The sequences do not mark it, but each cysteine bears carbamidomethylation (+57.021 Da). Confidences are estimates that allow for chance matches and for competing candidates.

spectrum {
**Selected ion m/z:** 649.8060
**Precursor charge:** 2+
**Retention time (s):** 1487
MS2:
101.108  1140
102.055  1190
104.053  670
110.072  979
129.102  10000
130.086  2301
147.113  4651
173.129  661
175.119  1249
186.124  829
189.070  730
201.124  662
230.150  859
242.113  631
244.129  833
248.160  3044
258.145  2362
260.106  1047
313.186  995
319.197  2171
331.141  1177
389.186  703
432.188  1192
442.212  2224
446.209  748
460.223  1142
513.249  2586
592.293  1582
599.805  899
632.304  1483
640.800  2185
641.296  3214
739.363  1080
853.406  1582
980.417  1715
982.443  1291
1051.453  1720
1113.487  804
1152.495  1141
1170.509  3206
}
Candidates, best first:
#1 KGMENFGSEATK (0.99)
Modifications: none | Formula: C54H87N15O20S | Monoisotopic mass: 1297.5973 Da | Error: +0.2 ppm | Explained intensity: 70% | Cleavages seen: 9 of 11 | From protein: Ankyrin repeat protein 1 (GL50803_009030, A8BXV9) | Taxon: Giardia intestinalis | Residues the ladder does not order: G7-E9
Peak annotations: 101.108 -> a1 | 102.055 -> E immonium | 104.053 -> M immonium | 129.102 -> y1-H2O | 130.086 -> y1-NH3 | 147.113 -> y1 | 186.124 -> b2 | 189.070 -> int(GM) | 230.150 -> y2-H2O | 248.160 -> y2 | 319.197 -> y3 | 446.209 -> b4 | 592.293 -> y6 | 640.800 -> precursor-H2O(2+) | 641.296 -> precursor-NH3(2+) | 739.363 -> y7 | 853.406 -> y8 | 980.417 -> b9 | 982.443 -> y9 | 1051.453 -> b10 | 1113.487 -> y10 | 1152.495 -> b11 | 1170.509 -> y11

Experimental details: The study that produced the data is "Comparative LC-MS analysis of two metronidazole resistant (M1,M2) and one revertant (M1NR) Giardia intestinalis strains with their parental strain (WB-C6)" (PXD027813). The origin of the sample is Giardia lamblia ATCC 50803. Recorded for this sample: material: trophozoite cells; medium: TYI-S-33; strain: WB-C6; genotype: parental, metronidazole sensitive. Proteolysis: trypsin. Mass spectrometer Q Exactive Plus, fragmentation HCD.